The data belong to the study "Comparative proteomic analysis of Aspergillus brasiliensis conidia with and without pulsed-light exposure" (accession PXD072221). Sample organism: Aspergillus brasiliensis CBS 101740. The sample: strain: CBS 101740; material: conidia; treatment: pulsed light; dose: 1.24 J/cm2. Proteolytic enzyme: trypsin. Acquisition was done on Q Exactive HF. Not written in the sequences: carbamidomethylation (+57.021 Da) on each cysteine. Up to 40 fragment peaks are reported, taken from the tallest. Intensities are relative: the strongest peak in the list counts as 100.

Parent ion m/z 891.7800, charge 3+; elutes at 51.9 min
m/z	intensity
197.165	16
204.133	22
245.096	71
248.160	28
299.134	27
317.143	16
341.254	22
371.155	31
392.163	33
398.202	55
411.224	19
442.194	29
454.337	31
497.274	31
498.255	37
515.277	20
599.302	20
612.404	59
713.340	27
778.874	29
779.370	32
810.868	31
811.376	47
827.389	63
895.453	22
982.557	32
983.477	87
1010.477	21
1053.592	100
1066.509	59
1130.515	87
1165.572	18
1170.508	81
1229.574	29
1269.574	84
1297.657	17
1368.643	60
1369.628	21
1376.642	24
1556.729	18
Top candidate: KVIISAPSADAPM[Oxidation]FVM[Oxidation]GVNNTSYTK [secure]
Formula: C117H189N29O38S2
Precursor error: -0.3 ppm
Intensity explained: 68%
Bond coverage: 15 of 24
Protein: Glyceraldehyde-3-phosphate dehydrogenase (ASPBRDRAFT_196232, A0A1L9UKG1)
Position in protein: 117-141
Species: Aspergillus brasiliensis
Order not fixed by the main ion series: K1-I3, S5-A6, P7-D10, P12-M13, G17-V18, T24-K25
Matched peaks:
- int(PM[Oxidation]), 245.096
- y2, 248.160
- b3, 341.254
- int(PSAD), 371.155
- int(PM[Oxidation]F), 392.163
- y3, 411.224
- int(PSADA), 442.194
- b4, 454.337
- y4, 498.255
- y5, 599.302
- b6, 612.404
- y6, 713.340
- y14-CH4SO²⁺, 778.874
- y14-CH4SO²⁺ M+1, 779.370
- y14²⁺, 810.868
- y14²⁺ M+1, 811.376
- y7, 827.389
- b10, 982.557
- y9, 983.477
- b11, 1053.592
- y10-CH4SO, 1066.509
- y10, 1130.515
- y11, 1229.574
- b13, 1297.657
- y12, 1376.642
- y14-CH4SO, 1556.729
Probably mixed in: ASGTVVVCDSGDFATIGK (2+), giving y2 204.133, b4 317.143, y9 895.453, y10 1010.477, y11 1170.508, y12 1269.574, y13 1368.643